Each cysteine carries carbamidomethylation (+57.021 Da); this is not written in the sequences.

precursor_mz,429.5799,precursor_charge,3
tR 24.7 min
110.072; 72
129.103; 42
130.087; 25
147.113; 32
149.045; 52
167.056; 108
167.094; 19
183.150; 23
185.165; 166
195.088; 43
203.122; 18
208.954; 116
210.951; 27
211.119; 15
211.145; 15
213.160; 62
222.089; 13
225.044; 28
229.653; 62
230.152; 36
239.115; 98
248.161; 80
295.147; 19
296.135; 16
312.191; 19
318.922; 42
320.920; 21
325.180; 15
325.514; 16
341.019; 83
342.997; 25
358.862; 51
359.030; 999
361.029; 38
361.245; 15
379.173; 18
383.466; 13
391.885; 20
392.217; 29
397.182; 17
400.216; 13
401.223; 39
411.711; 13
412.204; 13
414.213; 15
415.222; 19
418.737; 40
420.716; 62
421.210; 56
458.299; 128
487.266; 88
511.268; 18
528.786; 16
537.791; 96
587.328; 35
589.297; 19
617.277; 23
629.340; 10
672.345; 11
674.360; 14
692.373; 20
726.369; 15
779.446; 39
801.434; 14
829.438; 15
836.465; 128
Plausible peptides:
#1 LVTHGPSHPITK (confidence 0.99)
Error: +2.8 ppm
Bond coverage: 10 of 11
Taxon: Homo sapiens
Order not shown by the fragments: P6-S7
Explained peaks: 110.07 = Imm-H, 129.10 = y1-H2O, 130.09 = y1-NH3, 147.11 = y1, 185.17 = a2, 213.16 = b2, 229.65 = y4(2+), 230.15 = y2-H2O, 248.16 = y2, 296.14 = int(THG), 312.19 = int(PIT), 325.18 = y9(3+), 325.51 = y9(3+) iso1, 358.86 = y10(3+), 361.25 = y3, 379.17 = int(HGPS), 391.89 = y11(3+), 415.22 = b8(2+), 418.74 = y8(2+), 458.30 = y4, 487.27 = y9(2+), 528.79 = y10-H2O(2+), 537.79 = y10(2+), 587.33 = y11(2+), 674.36 = b7-H2O, 692.37 = b7, 779.45 = y7, 801.43 = a8, 829.44 = b8, 836.47 = y8

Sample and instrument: Organism: Homo sapiens. Peptide fragmentation: HCD.